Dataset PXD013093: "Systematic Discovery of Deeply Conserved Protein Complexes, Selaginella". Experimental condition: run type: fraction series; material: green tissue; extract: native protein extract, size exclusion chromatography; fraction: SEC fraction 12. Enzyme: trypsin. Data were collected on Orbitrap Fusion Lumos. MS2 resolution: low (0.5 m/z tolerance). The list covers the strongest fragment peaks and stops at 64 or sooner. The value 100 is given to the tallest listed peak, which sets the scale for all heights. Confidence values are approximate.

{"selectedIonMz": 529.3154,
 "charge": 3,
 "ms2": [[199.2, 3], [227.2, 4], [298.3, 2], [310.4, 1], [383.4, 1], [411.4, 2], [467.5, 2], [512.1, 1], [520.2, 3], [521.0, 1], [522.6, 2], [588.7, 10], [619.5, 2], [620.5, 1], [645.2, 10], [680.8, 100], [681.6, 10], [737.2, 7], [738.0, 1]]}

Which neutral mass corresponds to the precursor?
A neutral mass of 1584.924 Da follows from (m/z − 1.00728) × 3.

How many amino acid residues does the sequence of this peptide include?
The peptide has 14 residues.

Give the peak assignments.
199.2: a2 | 227.2: b2 | 411.4: b4 | 588.7: y10²⁺ | 619.5: y5 | 620.5: y5 13C | 645.2: y11²⁺ | 680.8: y12²⁺ | 737.2: y13²⁺

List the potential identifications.
LLALLEADKPYAIR [almost certain]

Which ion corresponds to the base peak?
Ion: y12²⁺. m/z: 680.8. Corresponds to the last 12 residues (ALLEADKPYAIR), charge 2+.